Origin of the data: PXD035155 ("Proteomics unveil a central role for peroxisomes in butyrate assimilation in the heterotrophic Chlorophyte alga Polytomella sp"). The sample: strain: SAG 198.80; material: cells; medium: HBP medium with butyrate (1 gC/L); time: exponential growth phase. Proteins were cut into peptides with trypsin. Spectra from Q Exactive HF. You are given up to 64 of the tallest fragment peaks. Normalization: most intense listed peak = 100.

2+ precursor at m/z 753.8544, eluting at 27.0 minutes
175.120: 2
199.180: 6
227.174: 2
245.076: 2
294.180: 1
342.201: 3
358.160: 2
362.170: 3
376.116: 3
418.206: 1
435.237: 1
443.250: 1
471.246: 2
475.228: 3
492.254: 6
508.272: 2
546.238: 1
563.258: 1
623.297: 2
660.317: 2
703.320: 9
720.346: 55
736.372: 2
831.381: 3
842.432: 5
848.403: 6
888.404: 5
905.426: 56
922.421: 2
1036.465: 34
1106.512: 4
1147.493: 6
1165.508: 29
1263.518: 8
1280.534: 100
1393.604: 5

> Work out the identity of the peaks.
y1 = 175.120, y3 = 435.237, y4 = 492.254, y5 = 623.297, y6 = 720.346, y7 = 848.403, y8 = 905.426, y9 = 1036.465, y10 = 1165.508, y11 = 1280.534, b2 = 227.174, b3 = 342.201, b4 = 471.246, y3-NH3 = 418.206, y4-NH3 = 475.228, y6-NH3 = 703.320, y7-NH3 = 831.381, y8-NH3 = 888.404, y10-H2O = 1147.493, y11-NH3 = 1263.518, a2 = 199.180, a4 = 443.250, int DE = 245.076, int IDE = 358.160, int DEM = 376.116, int PMGPY = 546.238

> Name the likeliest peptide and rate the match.
- LIDEMGQPMGPYR [99%]

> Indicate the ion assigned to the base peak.
m/z 1280.534 is identified as y11, representing the last 11 residues (DEMGQPMGPYR), charge 1+.

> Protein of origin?
PPM-type phosphatase domain-containing protein (PPAR00522_LOCUS8103, A0A7S0YI47, Polytomella parva), residues 313 to 325.